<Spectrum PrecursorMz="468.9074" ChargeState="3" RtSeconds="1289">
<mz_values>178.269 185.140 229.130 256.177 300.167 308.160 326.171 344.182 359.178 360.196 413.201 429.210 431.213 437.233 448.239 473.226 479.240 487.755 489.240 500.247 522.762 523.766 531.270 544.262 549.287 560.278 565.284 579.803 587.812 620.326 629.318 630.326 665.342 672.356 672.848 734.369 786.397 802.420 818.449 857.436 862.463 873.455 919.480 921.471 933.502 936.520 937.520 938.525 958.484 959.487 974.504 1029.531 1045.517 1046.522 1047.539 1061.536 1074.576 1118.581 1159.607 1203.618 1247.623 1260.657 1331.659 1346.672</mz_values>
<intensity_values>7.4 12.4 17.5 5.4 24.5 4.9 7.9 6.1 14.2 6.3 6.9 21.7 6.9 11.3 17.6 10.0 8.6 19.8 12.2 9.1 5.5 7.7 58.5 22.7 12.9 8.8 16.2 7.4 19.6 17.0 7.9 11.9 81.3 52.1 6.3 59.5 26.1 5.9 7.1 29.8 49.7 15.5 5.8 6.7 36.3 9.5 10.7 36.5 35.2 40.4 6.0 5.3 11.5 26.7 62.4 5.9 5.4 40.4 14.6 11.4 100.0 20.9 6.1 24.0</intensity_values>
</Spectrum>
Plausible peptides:
1. ETISTANKANAER [confident]
Matched intensity: 72%
Bonds covered: 12 of 12
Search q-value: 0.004
Protein's organism: Homo sapiens
Order taken from the database: none
Peak identities: b3-H2O 326.171 | b3 344.182 | z3 359.178 | b4-H2O 413.201 | b4 431.213 | y8^2+ 437.233 | c4 448.239 | z4 473.226 | y9-NH3^2+ 479.240 | y9^2+ 487.755 | y4 489.240 | y10-NH3^2+ 522.762 | y10^2+ 531.270 | z5 544.262 | c5 549.287 | y5 560.278 | z11^2+ 579.803 | y11^2+ 587.812 | c6 620.326 | z12^2+ 630.326 | z6 672.356 | c7 734.369 | z7 786.397 | y7 802.420 | z8 857.436 | c8 862.463 | y8 873.455 | c9 933.502 | z9 958.484 | z9+H 959.487 | y9 974.504 | z10 1045.517 | z10+H 1046.522 | c10 1047.539 | y10 1061.536 | c11 1118.581 | z11+H 1159.607 | c12 1247.623 | z12+H 1260.657

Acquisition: The sample material stems from Homo sapiens. Enzyme: none (no digestion step). Precursors were fragmented using EThcD.